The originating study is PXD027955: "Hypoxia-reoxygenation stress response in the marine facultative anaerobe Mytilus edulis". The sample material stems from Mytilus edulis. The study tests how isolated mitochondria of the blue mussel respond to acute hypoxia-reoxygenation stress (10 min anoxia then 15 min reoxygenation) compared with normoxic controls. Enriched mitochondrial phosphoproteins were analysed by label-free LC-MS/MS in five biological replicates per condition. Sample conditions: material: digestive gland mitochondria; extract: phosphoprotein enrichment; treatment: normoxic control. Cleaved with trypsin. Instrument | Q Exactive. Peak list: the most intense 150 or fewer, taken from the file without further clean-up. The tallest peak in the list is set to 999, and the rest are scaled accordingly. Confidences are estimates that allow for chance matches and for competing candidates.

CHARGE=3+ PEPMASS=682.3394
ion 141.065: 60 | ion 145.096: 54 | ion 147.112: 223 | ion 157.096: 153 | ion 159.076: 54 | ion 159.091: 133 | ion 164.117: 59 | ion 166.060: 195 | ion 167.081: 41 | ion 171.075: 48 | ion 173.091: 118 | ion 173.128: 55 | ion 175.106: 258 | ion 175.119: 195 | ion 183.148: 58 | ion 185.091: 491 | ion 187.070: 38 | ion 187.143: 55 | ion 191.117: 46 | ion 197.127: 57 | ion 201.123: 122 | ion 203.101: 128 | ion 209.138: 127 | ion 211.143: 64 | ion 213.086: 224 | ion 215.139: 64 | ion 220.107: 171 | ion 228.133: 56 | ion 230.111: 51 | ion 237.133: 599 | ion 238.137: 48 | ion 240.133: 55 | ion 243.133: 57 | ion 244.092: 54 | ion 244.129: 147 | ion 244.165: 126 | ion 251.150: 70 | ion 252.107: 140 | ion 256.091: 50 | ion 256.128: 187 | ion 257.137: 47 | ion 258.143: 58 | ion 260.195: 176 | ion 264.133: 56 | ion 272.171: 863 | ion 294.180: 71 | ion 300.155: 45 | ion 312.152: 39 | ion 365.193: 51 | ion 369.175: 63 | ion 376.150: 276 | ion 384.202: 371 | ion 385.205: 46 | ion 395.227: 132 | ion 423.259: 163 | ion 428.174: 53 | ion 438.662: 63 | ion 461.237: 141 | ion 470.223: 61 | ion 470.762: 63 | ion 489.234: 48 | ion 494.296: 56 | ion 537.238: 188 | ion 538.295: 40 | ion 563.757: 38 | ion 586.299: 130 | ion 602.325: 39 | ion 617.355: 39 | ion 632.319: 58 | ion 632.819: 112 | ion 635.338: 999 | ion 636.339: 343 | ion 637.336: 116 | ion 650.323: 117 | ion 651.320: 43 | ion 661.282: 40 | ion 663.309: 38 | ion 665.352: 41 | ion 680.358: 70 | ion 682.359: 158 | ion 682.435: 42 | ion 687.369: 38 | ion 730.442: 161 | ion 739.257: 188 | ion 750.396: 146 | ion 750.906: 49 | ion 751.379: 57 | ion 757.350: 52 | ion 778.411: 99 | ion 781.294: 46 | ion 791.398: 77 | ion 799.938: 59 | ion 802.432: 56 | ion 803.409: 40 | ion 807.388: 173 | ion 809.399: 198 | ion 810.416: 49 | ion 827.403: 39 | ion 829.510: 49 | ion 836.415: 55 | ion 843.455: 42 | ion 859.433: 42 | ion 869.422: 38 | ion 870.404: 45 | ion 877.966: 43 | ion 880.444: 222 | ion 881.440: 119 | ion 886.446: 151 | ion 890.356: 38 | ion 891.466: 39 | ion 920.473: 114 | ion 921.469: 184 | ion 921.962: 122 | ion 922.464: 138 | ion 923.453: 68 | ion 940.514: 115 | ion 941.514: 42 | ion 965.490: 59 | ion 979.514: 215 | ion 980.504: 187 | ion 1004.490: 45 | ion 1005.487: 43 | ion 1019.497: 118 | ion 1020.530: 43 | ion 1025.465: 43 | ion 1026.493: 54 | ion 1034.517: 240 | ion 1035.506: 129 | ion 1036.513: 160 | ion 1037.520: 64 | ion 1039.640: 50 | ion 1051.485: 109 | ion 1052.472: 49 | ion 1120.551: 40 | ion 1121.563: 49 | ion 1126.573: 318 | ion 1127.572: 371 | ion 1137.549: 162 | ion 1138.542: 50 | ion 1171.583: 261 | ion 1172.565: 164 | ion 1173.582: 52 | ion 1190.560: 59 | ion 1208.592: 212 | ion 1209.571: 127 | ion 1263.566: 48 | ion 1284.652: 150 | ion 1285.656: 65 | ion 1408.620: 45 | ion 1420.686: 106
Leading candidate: TTATDGTILHNIGDPDYIK [fairly confident]
Modified residues: none | Chemical formula: C89H141N23O32 | Monoisotopic mass: 2044.0113 Da | Error: -7.3 ppm | Share of listed intensity explained: 27% | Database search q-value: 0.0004 | Source protein: CNTNAP2 (MEDL_49520, A0A8S3TT67) | Neutral mass: 2043.996 Da
Fragment annotation:
635.338 y5
185.091 b2-H2O
636.339 y5 isotope
376.150 internal-PDY
1171.583 y10
175.106 a2
1034.517 y9
147.112 y1
256.128 b3-H2O
260.195 y2
807.388 y7
423.259 y3
886.446 y16++
1284.652 y11
586.299 y10++
203.101 b2
920.473 y8
778.411 y14++
1285.656 y11 isotope
365.193 internal-LHN
489.234 internal-PDYI
538.295 y4
827.403 y15-NH3++